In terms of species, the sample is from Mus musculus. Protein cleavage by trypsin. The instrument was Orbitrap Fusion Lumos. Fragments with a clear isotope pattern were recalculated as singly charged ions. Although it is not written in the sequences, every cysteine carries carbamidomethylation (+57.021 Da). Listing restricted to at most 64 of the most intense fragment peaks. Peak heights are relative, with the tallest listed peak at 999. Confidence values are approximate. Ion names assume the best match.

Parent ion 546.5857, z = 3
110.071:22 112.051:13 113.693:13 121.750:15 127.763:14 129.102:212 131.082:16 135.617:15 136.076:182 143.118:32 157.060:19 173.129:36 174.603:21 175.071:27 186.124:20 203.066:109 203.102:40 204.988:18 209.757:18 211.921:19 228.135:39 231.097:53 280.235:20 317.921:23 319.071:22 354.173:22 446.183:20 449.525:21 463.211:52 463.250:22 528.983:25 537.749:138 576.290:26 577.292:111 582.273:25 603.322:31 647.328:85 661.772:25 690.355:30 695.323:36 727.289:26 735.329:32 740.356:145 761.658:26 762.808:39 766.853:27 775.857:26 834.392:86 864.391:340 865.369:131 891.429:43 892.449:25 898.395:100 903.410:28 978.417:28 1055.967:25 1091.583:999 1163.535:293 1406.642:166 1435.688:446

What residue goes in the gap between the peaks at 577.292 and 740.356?
The interval measures 163.064 and matches tyrosine (Y), residue mass 163.063.

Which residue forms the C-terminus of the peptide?
Lysine, symbol K.

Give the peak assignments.
129.102: y1-H2O | 136.076: immonium Y | 175.071: a2 | 203.066: b2 | 463.250: y4 | 577.292: y5 | 582.273: y9^2 | 735.329: b7 | 740.356: y6 | 766.853: y13-H2O^2 | 775.857: y13^2 | 898.395: b8 | 1163.535: y9 | 1435.688: y12

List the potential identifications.
SDSGKPYYYNSQTK
Assignment confidence: confident

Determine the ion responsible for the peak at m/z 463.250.
That's y4 at m/z 463.250, in other words the last 4 residues (SQTK), charge 1+.

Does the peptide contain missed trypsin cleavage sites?
Zero.